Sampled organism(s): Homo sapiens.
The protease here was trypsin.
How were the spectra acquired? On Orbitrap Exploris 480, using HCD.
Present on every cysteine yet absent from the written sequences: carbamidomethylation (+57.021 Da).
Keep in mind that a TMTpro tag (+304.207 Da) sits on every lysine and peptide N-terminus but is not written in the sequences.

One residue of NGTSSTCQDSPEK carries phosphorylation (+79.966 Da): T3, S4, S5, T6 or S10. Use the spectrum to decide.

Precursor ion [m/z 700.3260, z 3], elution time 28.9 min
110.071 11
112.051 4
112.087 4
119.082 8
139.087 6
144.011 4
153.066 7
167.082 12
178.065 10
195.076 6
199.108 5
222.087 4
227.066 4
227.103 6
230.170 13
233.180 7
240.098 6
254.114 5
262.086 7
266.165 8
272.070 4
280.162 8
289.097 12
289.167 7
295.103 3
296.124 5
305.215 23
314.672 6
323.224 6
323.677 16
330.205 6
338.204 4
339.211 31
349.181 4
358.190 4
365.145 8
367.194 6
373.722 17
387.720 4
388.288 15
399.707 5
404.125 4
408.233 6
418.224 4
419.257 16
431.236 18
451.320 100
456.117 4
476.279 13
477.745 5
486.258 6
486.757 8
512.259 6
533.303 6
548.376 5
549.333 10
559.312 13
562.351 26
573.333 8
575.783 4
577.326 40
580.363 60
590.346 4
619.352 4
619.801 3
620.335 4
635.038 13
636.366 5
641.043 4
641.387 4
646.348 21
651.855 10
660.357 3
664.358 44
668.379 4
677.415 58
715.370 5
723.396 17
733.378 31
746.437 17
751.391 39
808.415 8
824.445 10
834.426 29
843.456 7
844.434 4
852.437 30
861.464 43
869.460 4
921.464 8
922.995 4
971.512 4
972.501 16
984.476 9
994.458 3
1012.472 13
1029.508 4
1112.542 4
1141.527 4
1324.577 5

Supporting ion data: b6 at 852.437 and b7 at 1012.472. Fit: S10, not T6. Putting the modification on S10 matches b5 at 751.391, b6 at 852.437 and b7 at 1012.472; putting it on S5 does not. Localization to S10 is in line with b4 at 664.358, b5 at 751.391 and b6 at 852.437; localization to S4 is not. The site is S10, that is, NGTSSTCQDS(ph)PEK.

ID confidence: high
Ions assigned: 199.11 PE-CO internal | 227.10 PE internal | 262.09 TC internal | 289.10 CQ internal | 305.22 cleaved tag | 330.21 y3-H2O²⁺ | 339.21 y3²⁺ | 373.72 y4-H3PO4²⁺ | 404.13 CQD internal | 419.26 b1 | 431.24 y5-H3PO4²⁺ | 451.32 y1 | 476.28 b2 | 549.33 a3 | 559.31 b3-H2O | 562.35 y2-H2O | 577.33 b3 | 580.36 y2 | 636.37 a4 | 646.35 b4-H2O | 664.36 b4 | 677.42 y3 | 723.40 a5 | 733.38 b5-H2O | 746.44 y4-H3PO4 | 751.39 b5 | 824.45 a6 | 834.43 b6-H2O | 852.44 b6 | 861.46 y5-H3PO4 | 984.48 a7 | 994.46 b7-H2O | 1012.47 b7 | 1324.58 b10-H3PO4